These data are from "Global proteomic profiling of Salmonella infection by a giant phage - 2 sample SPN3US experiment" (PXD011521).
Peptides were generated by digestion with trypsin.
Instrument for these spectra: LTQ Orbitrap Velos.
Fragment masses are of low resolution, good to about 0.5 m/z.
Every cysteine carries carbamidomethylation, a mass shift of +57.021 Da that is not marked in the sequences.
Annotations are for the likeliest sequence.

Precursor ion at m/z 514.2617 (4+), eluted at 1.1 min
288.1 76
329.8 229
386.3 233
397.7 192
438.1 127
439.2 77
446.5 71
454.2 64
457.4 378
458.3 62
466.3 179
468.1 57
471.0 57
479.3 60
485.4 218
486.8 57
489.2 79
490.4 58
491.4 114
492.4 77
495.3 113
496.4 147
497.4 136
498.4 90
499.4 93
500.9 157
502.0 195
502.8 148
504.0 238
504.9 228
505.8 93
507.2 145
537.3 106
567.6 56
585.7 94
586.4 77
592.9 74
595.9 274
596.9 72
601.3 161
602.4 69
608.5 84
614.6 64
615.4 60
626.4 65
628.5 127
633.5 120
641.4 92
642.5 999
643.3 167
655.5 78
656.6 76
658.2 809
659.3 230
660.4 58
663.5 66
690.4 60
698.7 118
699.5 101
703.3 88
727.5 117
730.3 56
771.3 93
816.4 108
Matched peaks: 438.1 is y3 +YQK | 601.3 is y4 +Y | 658.2 is y5 +G | 329.8 is y5(2+) | 771.3 is y6 +I | 491.4 is y8(2+) +PL | 502.0 is b8(2+) | 537.3 is b9(2+) +A | 585.7 is b10(2+) +P | 727.5 is b13(2+) +LIG | 642.5 is b11(2+) or b5 | 602.4 is y4+i | 659.3 is y5+i
Proposed peptides:
- LVEYHQMTAPLIGYYQK (secure, 99%)
Share of listed intensity explained: 37% | Bonds covered: 7 of 16 | Precursor neutral mass: 2053.018 Da | Order taken from the database: L1-T8, Y15-K17